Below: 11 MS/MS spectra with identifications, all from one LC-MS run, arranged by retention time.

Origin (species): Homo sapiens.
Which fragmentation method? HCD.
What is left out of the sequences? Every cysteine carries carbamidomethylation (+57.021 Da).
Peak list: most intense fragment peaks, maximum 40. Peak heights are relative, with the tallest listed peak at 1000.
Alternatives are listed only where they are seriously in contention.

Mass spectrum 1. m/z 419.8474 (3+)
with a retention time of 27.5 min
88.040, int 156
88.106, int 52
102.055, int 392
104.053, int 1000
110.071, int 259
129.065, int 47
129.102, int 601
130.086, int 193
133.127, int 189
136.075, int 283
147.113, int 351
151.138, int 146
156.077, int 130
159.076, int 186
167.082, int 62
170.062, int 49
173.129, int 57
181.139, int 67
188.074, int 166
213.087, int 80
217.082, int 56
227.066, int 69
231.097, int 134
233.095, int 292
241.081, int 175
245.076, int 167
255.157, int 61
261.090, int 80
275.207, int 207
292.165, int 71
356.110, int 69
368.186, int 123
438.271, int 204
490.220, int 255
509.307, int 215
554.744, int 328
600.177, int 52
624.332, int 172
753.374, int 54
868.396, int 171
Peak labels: [(88.040, "D immonium"), (102.055, "E immonium"), (104.053, "M immonium"), (129.102, "y1-H2O"), (130.086, "y1-NH3"), (136.075, "Y immonium"), (147.113, "y1"), (217.082, "internal ED-CO"), (227.066, "internal ED-H2O"), (233.095, "a2"), (245.076, "internal ED"), (255.157, "y4 2+"), (261.090, "b2"), (275.207, "y2"), (292.165, "internal YK"), (368.186, "y6-H2O 2+"), (438.271, "y3"), (490.220, "y8-H2O 2+"), (509.307, "y4"), (554.744, "y9-H2O 2+"), (624.332, "y5"), (753.374, "y6"), (868.396, "y7")]
Leading candidate: MEEDEDAYKK - 99%
Bonds covered: 8 of 9

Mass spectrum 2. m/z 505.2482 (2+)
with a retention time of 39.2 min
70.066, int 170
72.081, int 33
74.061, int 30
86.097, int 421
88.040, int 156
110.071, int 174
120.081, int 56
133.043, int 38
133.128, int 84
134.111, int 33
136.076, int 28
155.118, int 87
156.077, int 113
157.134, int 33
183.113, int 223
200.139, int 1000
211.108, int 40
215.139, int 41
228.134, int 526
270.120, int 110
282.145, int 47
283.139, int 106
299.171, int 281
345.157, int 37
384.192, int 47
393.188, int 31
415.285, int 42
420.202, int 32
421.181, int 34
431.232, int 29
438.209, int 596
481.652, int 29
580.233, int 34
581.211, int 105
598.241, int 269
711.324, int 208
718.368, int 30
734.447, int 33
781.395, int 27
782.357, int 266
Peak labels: [(70.066, "P immonium"), (86.097, "L/I immonium"), (110.071, "H immonium"), (133.043, "C(cam) immonium"), (156.077, "y1"), (200.139, "a2"), (211.108, "b2-NH3"), (228.134, "b2"), (270.120, "y2"), (282.145, "b3-NH3"), (283.139, "internal PAN"), (299.171, "b3"), (345.157, "internal ALC"), (420.202, "y4-H2O"), (421.181, "y4-NH3"), (438.209, "y4"), (581.211, "y5-NH3"), (598.241, "y5"), (711.324, "y6"), (782.357, "y7")]
Leading candidate: NLALCPANH - 99%
Bonds covered: 6 of 8

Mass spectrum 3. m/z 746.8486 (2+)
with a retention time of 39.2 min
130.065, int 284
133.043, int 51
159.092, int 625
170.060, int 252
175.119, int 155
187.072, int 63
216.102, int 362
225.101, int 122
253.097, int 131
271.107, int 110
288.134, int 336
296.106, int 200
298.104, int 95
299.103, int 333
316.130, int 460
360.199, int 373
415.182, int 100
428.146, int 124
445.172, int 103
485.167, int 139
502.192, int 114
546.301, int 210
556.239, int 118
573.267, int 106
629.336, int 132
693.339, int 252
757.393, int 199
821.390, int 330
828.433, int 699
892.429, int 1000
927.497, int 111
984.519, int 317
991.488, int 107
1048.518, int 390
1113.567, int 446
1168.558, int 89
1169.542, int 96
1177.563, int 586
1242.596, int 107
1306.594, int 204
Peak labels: [(159.092, "W immonium"), (175.119, "y1"), (187.072, "internal EG"), (288.134, "a2"), (316.130, "b2"), (360.199, "y3"), (415.182, "internal EEGV"), (445.172, "b3"), (502.192, "b4"), (546.301, "y5"), (629.336, "y6-CH4SO"), (693.339, "y6"), (757.393, "y7-CH4SO"), (821.390, "y7"), (828.433, "y8-CH4SO"), (892.429, "y8"), (927.497, "y9-CH4SO"), (984.519, "y10-CH4SO"), (991.488, "y9"), (1048.518, "y10"), (1113.567, "y11-CH4SO"), (1177.563, "y11"), (1306.594, "y12")]
Leading candidate: WEEGVAQM(+15.99)SVGQR - 99%
Bonds covered: 10 of 12

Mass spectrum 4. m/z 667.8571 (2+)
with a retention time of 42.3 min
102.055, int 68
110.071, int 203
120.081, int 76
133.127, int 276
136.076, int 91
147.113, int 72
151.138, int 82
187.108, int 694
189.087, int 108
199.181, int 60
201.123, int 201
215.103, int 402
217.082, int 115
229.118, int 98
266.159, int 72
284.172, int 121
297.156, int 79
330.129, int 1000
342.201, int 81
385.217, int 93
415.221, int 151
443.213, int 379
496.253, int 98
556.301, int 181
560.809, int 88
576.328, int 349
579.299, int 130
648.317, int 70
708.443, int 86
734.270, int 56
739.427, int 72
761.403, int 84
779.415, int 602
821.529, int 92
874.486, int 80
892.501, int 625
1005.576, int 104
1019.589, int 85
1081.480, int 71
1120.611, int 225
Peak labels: [(110.071, "H immonium"), (147.113, "y1"), (187.108, "a2"), (201.123, "internal IS"), (215.103, "b2"), (229.118, "internal DI"), (266.159, "y2-H2O"), (284.172, "y2"), (330.129, "b3"), (342.201, "internal DIL"), (385.217, "y3"), (415.221, "a4"), (443.213, "b4"), (556.301, "b5"), (560.809, "y10 2+"), (579.299, "y5"), (648.317, "y6-H2O"), (761.403, "y7-H2O"), (779.415, "y7"), (874.486, "y8-H2O"), (892.501, "y8"), (1005.576, "y9"), (1120.611, "y10")]
Leading candidate: DVDILISGHTHK - 99%
Bonds covered: 8 of 11

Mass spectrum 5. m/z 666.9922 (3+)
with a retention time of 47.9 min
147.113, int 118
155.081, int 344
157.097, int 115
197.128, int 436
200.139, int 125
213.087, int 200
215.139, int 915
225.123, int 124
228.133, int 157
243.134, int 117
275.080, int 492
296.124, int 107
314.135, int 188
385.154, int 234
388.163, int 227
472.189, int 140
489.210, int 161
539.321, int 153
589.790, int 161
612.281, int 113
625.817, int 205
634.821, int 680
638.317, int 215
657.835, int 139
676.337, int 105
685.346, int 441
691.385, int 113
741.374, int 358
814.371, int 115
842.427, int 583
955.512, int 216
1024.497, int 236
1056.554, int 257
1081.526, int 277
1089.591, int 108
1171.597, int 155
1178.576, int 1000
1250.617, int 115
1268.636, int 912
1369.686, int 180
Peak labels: [(147.113, "y1"), (200.139, "internal NL-CO"), (213.087, "internal PD"), (215.139, "a2"), (225.123, "b2-H2O"), (228.133, "internal NL"), (243.134, "b2"), (275.080, "internal CN"), (296.124, "internal TPD-H2O"), (314.135, "internal TPD"), (385.154, "b3-H2O"), (388.163, "internal ICN"), (489.210, "internal CNLT"), (539.321, "y4"), (612.281, "b5-H2O"), (625.817, "y11-H2O 2+"), (634.821, "y11 2+"), (676.337, "y12-H2O 2+"), (685.346, "y12 2+"), (741.374, "y6"), (842.427, "y7"), (955.512, "y8"), (1056.554, "y9"), (1171.597, "y10"), (1250.617, "y11-H2O"), (1268.636, "y11"), (1369.686, "y12")]
Leading candidate: EICNLTPDTLTSDTYKK - 99%
Bonds covered: 10 of 16

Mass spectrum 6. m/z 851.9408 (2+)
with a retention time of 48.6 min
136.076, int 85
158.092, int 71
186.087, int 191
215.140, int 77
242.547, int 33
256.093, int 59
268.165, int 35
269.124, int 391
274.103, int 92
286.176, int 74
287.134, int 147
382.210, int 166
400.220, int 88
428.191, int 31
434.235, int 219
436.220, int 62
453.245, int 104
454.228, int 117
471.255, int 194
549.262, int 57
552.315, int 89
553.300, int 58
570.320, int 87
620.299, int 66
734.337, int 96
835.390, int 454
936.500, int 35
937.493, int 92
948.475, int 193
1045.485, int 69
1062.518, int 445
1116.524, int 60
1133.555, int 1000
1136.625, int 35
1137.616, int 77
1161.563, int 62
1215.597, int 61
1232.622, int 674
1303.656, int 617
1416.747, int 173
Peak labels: [(158.092, "a2"), (186.087, "b2"), (215.140, "internal TL"), (256.093, "internal ADS-H2O"), (268.165, "internal ATL-H2O"), (269.124, "b3-H2O"), (274.103, "internal ADS"), (286.176, "internal ATL"), (287.134, "b3"), (382.210, "b4-H2O"), (400.220, "b4"), (434.235, "y4"), (453.245, "b5-H2O"), (454.228, "b5-NH3"), (471.255, "b5"), (549.262, "y5"), (552.315, "b6-H2O"), (553.300, "b6-NH3"), (570.320, "b6"), (620.299, "y6"), (734.337, "y7"), (835.390, "y8"), (948.475, "y9"), (1045.485, "y10-NH3"), (1062.518, "y10"), (1116.524, "y11-NH3"), (1133.555, "y11"), (1215.597, "y12-NH3"), (1232.622, "y12"), (1303.656, "y13"), (1416.747, "y14")]
Leading candidate: NATLAVANITNADSATR - 99%
Bonds covered: 12 of 16

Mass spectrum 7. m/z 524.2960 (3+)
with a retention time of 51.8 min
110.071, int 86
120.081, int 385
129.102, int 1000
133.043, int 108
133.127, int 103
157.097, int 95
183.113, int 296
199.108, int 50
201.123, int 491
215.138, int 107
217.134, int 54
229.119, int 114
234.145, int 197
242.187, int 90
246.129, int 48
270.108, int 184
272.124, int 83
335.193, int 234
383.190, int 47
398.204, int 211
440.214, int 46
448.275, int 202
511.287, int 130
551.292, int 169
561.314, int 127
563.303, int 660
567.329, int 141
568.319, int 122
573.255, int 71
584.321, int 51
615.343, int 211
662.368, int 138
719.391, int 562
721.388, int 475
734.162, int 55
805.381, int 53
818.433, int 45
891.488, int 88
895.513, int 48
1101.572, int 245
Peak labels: [(129.102, "y1-H2O"), (157.097, "internal GV"), (201.123, "a2"), (215.138, "internal LT"), (229.119, "b2"), (234.145, "y2"), (242.187, "internal IK"), (270.108, "internal PGD"), (272.124, "internal GVD"), (335.193, "y3"), (383.190, "internal PGDL"), (398.204, "internal KPGD"), (440.214, "internal PGDLG"), (448.275, "y4"), (551.292, "y11 2+"), (563.303, "y5"), (615.343, "y12 2+"), (662.368, "y6"), (719.391, "y7"), (721.388, "b7-H2O"), (891.488, "b9-H2O"), (1101.572, "y11")]
Leading candidate: EVIKPGDLGVDLTSK - 99%
Bonds covered: 9 of 14

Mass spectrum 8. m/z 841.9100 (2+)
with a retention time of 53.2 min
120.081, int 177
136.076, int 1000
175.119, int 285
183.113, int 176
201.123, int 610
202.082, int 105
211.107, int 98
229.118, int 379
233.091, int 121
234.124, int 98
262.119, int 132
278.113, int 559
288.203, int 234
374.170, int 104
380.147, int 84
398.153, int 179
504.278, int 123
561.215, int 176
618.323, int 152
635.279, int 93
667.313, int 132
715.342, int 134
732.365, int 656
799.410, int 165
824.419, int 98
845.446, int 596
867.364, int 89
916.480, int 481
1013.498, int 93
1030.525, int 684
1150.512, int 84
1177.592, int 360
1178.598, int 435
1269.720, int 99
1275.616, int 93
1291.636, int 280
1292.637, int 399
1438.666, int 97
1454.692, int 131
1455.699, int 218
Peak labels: [(120.081, "F immonium"), (136.076, "Y immonium"), (175.119, "y1"), (201.123, "a2"), (202.082, "internal NS"), (211.107, "b2-H2O"), (229.118, "b2"), (234.124, "internal NF-CO"), (262.119, "internal NF"), (278.113, "internal YN"), (288.203, "y2"), (374.170, "b3-H2O"), (504.278, "y4"), (618.323, "y5"), (635.279, "b5-H2O"), (715.342, "y6-NH3"), (732.365, "y6"), (845.446, "y7"), (916.480, "y8"), (1013.498, "y9-NH3"), (1030.525, "y9"), (1177.592, "y10"), (1178.598, "y10 iso1"), (1291.636, "y11"), (1292.637, "y11 iso1"), (1454.692, "y12"), (1455.699, "y12 iso1")]
Leading candidate: EVYNFNAINNSEIR - 99%
Bonds covered: 11 of 13

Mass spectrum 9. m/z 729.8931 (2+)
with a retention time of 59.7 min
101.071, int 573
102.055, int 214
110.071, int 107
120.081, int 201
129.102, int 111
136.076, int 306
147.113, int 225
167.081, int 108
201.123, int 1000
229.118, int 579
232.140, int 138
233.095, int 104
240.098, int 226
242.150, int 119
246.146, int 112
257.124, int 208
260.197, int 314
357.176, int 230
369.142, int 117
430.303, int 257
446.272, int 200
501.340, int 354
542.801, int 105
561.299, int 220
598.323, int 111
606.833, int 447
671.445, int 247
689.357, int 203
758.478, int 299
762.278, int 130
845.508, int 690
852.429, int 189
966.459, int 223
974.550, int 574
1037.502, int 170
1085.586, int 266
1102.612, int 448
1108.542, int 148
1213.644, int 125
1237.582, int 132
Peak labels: [(101.071, "Q immonium"), (102.055, "E immonium"), (129.102, "y1-H2O"), (147.113, "y1"), (201.123, "a2"), (229.118, "b2"), (242.150, "internal LQ"), (257.124, "internal QQ"), (260.197, "y2"), (357.176, "b3"), (430.303, "y4"), (501.340, "y5"), (542.801, "y11-H2O 2+"), (606.833, "y12-H2O 2+"), (671.445, "y7"), (758.478, "y8"), (845.508, "y9"), (974.550, "y10"), (1085.586, "y11-NH3"), (1102.612, "y11"), (1213.644, "y12-NH3")]
Leading candidate: DLQQESSGIAGILK - 99%
Bonds covered: 10 of 13

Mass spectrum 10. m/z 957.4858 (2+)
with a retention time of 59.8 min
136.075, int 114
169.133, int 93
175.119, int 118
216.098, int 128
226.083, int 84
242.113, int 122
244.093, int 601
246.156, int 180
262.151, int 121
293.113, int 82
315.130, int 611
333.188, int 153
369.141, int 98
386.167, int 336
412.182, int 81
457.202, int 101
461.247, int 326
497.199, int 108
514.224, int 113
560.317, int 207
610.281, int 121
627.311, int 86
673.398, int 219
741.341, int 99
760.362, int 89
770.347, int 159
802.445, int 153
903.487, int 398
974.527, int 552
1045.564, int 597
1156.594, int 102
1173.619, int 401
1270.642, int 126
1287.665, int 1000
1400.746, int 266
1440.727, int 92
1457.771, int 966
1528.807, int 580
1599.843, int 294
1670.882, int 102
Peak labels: [(175.119, "y1"), (216.098, "a2"), (226.083, "b2-H2O"), (244.093, "b2"), (262.151, "y2"), (315.130, "b3"), (333.188, "y3"), (369.141, "b4-NH3"), (386.167, "b4"), (457.202, "b5"), (461.247, "y4"), (497.199, "b6-NH3"), (514.224, "b6"), (560.317, "y5"), (610.281, "b7-NH3"), (627.311, "b7"), (673.398, "y6"), (802.445, "y7"), (903.487, "y8"), (974.527, "y9"), (1045.564, "y10"), (1156.594, "y11-NH3"), (1173.619, "y11"), (1270.642, "y12-NH3"), (1287.665, "y12"), (1400.746, "y13"), (1457.771, "y14"), (1528.807, "y15"), (1599.843, "y16"), (1670.882, "y17")]
Leading candidate: NEAAAGLNQAATELVQASR - 99%
Bonds covered: 17 of 18

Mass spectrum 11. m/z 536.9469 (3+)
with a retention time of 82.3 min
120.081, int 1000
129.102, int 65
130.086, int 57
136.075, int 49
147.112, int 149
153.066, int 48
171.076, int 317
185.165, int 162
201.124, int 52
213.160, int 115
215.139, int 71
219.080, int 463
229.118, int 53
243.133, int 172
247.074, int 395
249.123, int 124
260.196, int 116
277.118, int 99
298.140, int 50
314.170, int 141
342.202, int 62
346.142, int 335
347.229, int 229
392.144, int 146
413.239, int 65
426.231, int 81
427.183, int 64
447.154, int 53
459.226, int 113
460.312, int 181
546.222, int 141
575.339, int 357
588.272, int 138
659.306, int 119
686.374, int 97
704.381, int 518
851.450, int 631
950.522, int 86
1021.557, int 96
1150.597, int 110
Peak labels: [(120.081, "F immonium"), (129.102, "y1-H2O"), (130.086, "y1-NH3"), (147.112, "y1"), (185.165, "internal VI-CO"), (201.124, "internal LS"), (213.160, "internal VI"), (215.139, "internal IE-CO"), (219.080, "a2"), (229.118, "internal DL"), (243.133, "internal IE"), (247.074, "b2"), (249.123, "internal FE-CO"), (260.196, "y2"), (277.118, "internal FE"), (314.170, "internal IEA"), (342.202, "internal VIE"), (346.142, "b3"), (347.229, "y3"), (392.144, "internal FED"), (413.239, "internal VIEA"), (426.231, "y7 2+"), (459.226, "b4"), (460.312, "y4"), (575.339, "y5"), (588.272, "b5"), (659.306, "b6"), (686.374, "y6-H2O"), (704.381, "y6"), (851.450, "y7"), (950.522, "y8"), (1021.557, "y9"), (1150.597, "y10")]
Leading candidate: DMVIEAVFEDLSLK - 99%
Bonds covered: 12 of 13